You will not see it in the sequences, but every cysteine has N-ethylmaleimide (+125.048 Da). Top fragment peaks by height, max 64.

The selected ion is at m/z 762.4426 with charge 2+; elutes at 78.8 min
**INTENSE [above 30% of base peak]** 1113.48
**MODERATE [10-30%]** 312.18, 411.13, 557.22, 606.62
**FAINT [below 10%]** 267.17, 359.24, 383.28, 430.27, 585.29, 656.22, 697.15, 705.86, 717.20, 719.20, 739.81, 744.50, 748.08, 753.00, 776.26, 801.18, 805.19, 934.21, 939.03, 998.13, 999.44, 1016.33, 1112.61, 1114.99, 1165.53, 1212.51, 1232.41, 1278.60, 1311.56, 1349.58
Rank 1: VLVVPTNEELAIAR
Probability: 99%
Mods: none | Chemical formula: C68H118N18O21 | Error: -0.8 ppm | Share of listed intensity explained: 81% | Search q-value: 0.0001 | Neutral mass: 1522.871 Da
Assignments: 1113.48 is y10, 557.22 is y10^2, 606.62 is y11^2, 411.13 is b4, 312.18 is b3, 1212.51 is y11, 383.28 is a4, 656.22 is y12^2, 1311.56 is y12, 1278.60 is b12, 1165.53 is b11

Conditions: Digestion: trypsin. Acquisition details: instrument Orbitrap Fusion Lumos, fragmentation CID. Fragment m/z values are accurate only to about 0.5.